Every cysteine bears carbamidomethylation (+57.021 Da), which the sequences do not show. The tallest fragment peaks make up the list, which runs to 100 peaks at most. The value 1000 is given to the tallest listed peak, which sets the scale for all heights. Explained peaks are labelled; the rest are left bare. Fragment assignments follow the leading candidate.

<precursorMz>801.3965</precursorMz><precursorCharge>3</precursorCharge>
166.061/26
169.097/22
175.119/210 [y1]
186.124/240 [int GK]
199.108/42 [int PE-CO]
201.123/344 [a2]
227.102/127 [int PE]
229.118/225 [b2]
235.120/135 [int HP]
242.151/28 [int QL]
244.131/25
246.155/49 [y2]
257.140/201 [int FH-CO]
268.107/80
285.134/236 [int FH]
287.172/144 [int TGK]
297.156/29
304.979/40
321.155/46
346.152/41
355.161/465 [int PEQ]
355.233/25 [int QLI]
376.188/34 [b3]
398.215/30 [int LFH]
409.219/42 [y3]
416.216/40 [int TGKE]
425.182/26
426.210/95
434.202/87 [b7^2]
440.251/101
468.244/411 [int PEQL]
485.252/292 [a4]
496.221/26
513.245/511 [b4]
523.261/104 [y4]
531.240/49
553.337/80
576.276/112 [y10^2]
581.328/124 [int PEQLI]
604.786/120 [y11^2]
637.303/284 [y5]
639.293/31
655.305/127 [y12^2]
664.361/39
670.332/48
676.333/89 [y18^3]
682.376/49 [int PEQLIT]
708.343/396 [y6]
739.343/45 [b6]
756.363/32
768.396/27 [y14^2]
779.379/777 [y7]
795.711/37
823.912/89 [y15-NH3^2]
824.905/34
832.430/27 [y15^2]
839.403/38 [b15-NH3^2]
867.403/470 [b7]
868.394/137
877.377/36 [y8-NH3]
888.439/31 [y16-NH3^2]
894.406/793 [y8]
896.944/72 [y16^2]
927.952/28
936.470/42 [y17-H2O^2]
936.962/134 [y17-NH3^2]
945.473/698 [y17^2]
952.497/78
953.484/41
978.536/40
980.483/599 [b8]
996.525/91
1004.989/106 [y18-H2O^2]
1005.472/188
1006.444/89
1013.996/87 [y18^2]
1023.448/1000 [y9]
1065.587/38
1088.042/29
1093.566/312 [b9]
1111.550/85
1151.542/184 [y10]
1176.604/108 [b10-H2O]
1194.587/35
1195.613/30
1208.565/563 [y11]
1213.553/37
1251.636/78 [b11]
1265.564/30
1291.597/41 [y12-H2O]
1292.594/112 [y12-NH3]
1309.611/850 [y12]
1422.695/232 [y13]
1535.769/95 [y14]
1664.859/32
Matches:
1) DLFHPEQLITGKEDAANNYAR (confident)
Monoisotopic mass: 2401.1662 Da
Error: +0.6 ppm
Bond coverage: 19 of 20
Protein match: Tubulin alpha chain (DPMN_058801, A0A9D4C2S2)
Protein positions: 85-105
Organism: Dreissena polymorpha

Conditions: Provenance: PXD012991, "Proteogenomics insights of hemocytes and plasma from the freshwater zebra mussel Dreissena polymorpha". The sample analysed here came from Dreissena polymorpha. Digestion protease: trypsin. Run on Q Exactive.